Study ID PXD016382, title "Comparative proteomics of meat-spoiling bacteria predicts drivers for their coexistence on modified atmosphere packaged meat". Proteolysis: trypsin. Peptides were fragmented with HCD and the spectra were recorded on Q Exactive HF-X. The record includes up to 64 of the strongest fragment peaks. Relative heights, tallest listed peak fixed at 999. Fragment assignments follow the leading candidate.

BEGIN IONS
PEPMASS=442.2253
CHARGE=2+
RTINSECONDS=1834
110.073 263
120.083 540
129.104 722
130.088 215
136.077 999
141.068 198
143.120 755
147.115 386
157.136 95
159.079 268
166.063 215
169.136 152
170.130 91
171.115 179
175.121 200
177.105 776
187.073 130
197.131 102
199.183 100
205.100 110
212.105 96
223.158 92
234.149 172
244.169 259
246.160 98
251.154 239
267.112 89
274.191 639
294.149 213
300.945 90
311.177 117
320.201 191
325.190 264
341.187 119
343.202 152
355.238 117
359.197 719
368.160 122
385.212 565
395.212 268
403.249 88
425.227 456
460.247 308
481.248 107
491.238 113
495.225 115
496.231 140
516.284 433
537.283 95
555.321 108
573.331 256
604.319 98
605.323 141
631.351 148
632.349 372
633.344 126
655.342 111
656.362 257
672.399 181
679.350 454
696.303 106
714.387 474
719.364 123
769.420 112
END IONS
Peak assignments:
m/z 147.115: y1
m/z 244.169: y2
m/z 516.284: y5
m/z 679.350: y6
m/z 205.100: b2
m/z 129.104: y1-H2O
m/z 130.088: y1-NH3
m/z 341.187: y3-NH3
m/z 177.105: a2
m/z 120.083: immonium F
m/z 136.077: immonium Y
Interpretation: GFYGTNPK
Certainty: 99%
Close rivals: none in contention
Modified residues: none; Chemical formula: C41H58N10O12; Observed mass: 882.436 Da; Residues the ladder does not order: G1-F2, G4-N6